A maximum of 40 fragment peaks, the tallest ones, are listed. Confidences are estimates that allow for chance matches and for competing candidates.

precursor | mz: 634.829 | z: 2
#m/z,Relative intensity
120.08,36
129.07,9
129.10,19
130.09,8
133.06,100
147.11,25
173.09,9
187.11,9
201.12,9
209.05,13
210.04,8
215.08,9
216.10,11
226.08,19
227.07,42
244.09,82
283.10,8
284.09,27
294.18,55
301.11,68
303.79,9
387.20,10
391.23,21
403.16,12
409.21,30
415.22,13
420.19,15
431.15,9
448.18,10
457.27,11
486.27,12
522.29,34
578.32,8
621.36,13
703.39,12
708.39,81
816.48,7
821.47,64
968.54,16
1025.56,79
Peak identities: 147.11 is y1 +K, 294.18 is y2 +F, 409.21 is y3 +D, 522.29 is y4 +L, 621.36 is y5 +V, 708.39 is y6 +S, 821.47 is y7 +I, 968.54 is y8 +F, 1025.56 is y9 +G, 244.09 is b2 +DQ, 301.11 is b3 +G, 448.18 is b4 +F, 129.10 is y1-H2O, 130.09 is y1-NH3, 226.08 is b2-H2O, 227.07 is b2-NH3, 283.10 is b3-H2O, 284.09 is b3-NH3, 431.15 is b4-NH3, 216.10 is a2, 420.19 is a4, 187.11 is internal SV, 201.12 is internal IS, 415.22 is internal SVLD, 120.08 is F immonium
Putative IDs:
* DQGFISVLDFK	high
Chemical formula: C59H89N13O18 | Explained intensity: 76% | Bond coverage: 9 of 10 | Order taken from the database: D1-Q2

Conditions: Organism of origin: Actinia fragacea. Experimental condition: extract: SDT buffer protein extract, trypsin digest. The peptides come from proteins digested with trypsin. MS/MS on Q Exactive HF, fragmentation by HCD.